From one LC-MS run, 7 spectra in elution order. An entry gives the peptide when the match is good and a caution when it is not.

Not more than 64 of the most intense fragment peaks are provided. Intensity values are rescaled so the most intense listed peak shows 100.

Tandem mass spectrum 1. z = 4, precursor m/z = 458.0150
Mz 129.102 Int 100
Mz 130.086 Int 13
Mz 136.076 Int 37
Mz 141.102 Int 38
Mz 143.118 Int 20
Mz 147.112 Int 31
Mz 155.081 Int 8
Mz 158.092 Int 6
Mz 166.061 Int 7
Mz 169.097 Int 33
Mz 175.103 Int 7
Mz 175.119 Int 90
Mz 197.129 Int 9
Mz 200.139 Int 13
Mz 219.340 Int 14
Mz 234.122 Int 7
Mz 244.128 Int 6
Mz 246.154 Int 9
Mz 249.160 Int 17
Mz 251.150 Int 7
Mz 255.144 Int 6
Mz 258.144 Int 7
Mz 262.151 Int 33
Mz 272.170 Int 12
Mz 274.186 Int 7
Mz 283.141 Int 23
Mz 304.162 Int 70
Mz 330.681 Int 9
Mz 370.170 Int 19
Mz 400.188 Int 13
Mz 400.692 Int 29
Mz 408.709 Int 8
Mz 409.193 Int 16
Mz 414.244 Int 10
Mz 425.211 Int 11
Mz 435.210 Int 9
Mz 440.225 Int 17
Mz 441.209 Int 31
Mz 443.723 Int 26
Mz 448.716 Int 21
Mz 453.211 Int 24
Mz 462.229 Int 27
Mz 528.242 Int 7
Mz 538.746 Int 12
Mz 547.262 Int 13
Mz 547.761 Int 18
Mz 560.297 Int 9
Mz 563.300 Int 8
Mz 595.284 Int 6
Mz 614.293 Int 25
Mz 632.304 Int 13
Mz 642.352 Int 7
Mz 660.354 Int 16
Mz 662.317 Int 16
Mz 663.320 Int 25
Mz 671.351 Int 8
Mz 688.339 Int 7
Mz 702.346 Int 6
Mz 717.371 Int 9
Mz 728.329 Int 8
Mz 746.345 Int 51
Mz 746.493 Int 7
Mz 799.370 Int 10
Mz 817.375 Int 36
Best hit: KDKPIKTETKPSVTEK [90%]
Ion assignments:
129.10	y1-H2O
130.09	y1-NH3
147.11	y1
244.13	b2
258.14	y2-H2O
330.68	y6 2+
560.30	y10 2+
563.30	y5
660.35	y6

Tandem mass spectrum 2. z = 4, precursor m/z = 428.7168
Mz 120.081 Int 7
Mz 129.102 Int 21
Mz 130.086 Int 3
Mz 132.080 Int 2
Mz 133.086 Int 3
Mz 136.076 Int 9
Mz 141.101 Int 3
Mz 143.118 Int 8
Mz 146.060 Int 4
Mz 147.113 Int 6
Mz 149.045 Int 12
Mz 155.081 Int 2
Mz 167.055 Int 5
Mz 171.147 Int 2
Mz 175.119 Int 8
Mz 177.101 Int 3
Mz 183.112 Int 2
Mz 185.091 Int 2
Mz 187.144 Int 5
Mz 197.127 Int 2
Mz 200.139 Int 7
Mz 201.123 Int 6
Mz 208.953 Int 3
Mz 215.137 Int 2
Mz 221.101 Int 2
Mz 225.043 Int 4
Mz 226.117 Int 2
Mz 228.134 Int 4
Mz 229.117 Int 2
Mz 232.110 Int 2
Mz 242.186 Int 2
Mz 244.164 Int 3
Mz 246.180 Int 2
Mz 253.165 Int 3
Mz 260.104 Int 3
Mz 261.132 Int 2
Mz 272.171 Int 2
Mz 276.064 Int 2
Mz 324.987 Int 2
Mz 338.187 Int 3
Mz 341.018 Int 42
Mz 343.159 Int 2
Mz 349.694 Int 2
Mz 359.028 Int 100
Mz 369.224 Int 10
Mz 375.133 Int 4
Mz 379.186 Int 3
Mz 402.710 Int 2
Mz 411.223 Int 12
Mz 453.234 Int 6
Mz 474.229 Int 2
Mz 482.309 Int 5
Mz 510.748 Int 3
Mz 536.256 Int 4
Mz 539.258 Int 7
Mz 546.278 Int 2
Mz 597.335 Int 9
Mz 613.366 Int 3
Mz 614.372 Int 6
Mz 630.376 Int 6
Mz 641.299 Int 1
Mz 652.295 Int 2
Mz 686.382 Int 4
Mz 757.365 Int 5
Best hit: IKETYGDTEAIC[+57.0215]RR [90%]
Ion assignments:
136.08	imm(Y)
175.12	y1
242.19	b2
338.19	y5 2+
402.71	y6 2+
453.23	y7 2+
510.75	y8 2+
539.26	y9 2+

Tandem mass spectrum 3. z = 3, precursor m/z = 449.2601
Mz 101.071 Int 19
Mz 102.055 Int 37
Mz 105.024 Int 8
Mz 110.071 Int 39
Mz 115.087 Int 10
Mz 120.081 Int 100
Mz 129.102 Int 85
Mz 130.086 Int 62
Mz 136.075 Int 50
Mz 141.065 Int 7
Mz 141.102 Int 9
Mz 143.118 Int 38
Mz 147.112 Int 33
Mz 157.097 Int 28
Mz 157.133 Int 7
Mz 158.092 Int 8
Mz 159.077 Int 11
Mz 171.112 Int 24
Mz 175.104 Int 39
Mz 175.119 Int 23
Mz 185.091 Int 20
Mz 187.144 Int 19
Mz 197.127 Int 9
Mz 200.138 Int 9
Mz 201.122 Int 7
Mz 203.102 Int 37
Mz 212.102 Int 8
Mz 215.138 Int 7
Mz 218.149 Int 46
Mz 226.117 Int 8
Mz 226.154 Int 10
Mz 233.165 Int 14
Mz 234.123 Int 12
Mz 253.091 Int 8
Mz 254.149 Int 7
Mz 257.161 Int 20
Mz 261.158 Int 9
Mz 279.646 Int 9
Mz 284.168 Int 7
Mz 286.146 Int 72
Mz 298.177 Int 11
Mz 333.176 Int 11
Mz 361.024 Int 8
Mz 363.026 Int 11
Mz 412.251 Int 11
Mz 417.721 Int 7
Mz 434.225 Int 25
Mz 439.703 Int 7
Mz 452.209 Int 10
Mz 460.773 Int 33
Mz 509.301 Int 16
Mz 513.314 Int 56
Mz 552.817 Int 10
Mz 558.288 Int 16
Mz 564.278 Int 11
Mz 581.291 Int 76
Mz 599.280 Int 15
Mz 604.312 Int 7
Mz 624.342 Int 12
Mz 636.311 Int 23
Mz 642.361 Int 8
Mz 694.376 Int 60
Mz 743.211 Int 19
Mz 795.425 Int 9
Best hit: GLASPPPGGALRPR [90%]
Ion assignments:
143.12	a2
158.09	y1-NH3
171.11	b2
175.12	y1
412.25	y8 2+
460.77	y9 2+
509.30	y10 2+
552.82	y11 2+

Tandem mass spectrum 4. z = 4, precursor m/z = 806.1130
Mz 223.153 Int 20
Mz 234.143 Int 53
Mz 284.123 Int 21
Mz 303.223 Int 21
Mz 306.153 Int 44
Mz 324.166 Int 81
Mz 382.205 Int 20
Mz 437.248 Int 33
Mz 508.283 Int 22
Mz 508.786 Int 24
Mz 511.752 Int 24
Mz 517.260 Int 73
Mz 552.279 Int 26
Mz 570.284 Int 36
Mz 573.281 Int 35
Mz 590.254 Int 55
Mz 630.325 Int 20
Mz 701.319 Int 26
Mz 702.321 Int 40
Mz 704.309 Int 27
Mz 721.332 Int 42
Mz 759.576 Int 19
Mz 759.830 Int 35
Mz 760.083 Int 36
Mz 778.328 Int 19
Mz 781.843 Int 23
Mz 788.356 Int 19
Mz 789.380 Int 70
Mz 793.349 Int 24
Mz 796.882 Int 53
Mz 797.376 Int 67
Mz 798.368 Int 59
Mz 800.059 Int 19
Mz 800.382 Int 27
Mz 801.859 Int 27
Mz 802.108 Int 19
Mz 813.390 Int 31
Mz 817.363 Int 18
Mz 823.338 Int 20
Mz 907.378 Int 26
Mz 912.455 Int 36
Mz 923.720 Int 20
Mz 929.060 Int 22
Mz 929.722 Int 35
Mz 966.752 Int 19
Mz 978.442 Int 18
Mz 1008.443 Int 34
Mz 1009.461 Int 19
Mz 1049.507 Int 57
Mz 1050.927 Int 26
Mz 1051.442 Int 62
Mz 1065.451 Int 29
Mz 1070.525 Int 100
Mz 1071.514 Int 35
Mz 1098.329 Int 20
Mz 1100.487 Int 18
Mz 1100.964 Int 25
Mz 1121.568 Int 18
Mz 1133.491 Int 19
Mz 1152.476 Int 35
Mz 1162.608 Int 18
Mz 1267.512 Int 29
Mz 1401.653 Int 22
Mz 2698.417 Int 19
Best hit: VSHITFAHEVGHNFGSPHDSGTEC[+57.0215]TPGESK [90%]
Ion assignments:
234.14	y2
284.12	int(PGE)
306.15	b3-H2O
324.17	b3
437.25	b4
511.75	b9 2+
517.26	y5
552.28	b10-H2O 2+
778.33	y7
801.86	precursor-NH3 4+
802.11	precursor-NH3 4+ isotope
823.34	y16 2+
907.38	y8
929.06	y26 3+
966.75	y27 3+
1008.44	y9
1050.93	y20 2+
1065.45	y10
1100.49	y21 2+
1121.57	b10
1152.48	y11
1267.51	y12

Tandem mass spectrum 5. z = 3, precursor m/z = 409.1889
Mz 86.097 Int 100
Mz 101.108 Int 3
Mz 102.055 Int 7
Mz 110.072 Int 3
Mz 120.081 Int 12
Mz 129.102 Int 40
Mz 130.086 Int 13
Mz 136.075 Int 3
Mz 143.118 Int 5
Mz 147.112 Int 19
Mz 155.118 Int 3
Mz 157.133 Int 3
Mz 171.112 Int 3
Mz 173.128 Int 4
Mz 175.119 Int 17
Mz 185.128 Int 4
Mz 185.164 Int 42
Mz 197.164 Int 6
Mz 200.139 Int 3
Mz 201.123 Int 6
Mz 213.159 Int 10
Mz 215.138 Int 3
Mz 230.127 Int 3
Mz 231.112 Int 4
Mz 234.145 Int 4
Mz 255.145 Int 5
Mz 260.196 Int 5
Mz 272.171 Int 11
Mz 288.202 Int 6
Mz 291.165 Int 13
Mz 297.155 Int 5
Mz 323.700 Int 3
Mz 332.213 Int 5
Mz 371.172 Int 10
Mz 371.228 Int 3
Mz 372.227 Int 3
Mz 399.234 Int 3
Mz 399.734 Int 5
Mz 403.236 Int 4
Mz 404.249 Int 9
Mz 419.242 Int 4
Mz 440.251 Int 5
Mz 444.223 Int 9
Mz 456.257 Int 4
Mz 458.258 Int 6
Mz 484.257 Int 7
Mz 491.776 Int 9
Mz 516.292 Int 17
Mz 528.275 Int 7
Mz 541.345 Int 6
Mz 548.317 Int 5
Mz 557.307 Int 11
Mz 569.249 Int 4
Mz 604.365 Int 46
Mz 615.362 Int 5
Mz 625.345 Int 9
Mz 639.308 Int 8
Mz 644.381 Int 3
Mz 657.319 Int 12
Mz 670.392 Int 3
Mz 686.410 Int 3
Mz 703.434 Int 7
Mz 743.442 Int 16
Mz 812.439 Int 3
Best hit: LDEDLAAYC[+57.0215]R [30%]
Ion assignments:
86.10	imm(L/I)
102.06	imm(E)
136.08	imm(Y)
175.12	y1
201.12	a2
569.25	y4
639.31	b6-H2O
657.32	b6

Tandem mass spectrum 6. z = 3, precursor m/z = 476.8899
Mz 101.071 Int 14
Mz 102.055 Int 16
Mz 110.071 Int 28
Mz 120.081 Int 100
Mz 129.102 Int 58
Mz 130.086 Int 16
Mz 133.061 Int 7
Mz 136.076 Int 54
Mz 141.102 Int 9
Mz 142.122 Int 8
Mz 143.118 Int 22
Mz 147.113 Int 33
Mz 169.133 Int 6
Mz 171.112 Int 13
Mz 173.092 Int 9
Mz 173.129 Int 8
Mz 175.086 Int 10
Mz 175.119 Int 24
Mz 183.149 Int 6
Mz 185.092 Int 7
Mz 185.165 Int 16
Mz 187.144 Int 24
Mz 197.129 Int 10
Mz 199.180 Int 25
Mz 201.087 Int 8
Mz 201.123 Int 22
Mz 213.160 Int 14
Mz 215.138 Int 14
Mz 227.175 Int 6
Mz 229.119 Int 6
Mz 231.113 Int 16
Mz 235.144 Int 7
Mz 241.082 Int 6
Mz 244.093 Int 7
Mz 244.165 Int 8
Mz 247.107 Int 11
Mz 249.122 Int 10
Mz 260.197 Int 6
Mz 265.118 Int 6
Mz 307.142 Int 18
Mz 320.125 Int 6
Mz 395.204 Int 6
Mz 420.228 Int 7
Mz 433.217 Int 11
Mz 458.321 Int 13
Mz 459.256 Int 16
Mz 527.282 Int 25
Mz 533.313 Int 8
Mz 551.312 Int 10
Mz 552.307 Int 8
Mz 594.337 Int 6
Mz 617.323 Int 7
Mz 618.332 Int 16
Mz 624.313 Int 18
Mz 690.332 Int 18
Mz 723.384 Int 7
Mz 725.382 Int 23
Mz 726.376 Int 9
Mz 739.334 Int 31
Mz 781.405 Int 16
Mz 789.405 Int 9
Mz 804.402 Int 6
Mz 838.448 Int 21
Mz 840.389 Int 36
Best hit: EFAEYVTNHYR [50%]; else DEQHQC[+57.0215]SLGNLK [5%]
Ion assignments, assuming the first:
102.06	a1
110.07	imm(H)
120.08	imm(F)
136.08	imm(Y)
175.12	y1
249.12	a2
395.20	y6 2+
690.33	y5
739.33	b6
789.41	y6
840.39	b7

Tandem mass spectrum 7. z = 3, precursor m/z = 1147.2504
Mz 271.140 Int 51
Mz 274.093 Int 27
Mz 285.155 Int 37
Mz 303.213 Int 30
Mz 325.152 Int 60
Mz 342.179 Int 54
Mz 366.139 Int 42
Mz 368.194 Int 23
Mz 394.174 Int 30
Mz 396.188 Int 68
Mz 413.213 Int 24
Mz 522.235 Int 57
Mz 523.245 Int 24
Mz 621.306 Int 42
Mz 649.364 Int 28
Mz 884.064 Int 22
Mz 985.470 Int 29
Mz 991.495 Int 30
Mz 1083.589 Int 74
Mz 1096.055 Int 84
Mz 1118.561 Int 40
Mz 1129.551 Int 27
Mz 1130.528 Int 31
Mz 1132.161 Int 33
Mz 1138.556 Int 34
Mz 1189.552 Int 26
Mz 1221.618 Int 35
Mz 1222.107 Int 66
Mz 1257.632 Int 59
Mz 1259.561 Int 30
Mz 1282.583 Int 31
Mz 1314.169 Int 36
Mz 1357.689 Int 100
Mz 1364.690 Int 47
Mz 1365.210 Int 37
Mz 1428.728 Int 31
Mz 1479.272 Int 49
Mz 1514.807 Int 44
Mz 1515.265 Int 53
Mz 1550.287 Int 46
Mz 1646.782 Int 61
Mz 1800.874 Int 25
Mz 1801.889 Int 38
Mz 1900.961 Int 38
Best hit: QAAAAATQTIAASQNAAVSNKNPAAQQQLVQSC[+57.0215]K [90%]
Ion assignments:
271.14	b3
285.16	int(AAAA)
325.15	b4-NH3
342.18	b4
368.19	int(PAAQ)
394.17	y3
396.19	b5-NH3
413.21	b5
522.24	y4
621.31	y5
1118.56	y9
1221.62	y23 2+
1357.69	y12
1514.81	b31-H2O 2+
1515.27	b31-NH3 2+
1800.87	y16
1801.89	y16 isotope

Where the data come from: Material from Homo sapiens was analysed. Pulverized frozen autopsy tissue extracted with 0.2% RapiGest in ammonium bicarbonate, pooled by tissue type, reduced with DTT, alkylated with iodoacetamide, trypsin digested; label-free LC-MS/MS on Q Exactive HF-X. Conditions of this sample: material: frontal cortex; clinical group: normal. Digest: trypsin. The experiment used HCD for fragmentation.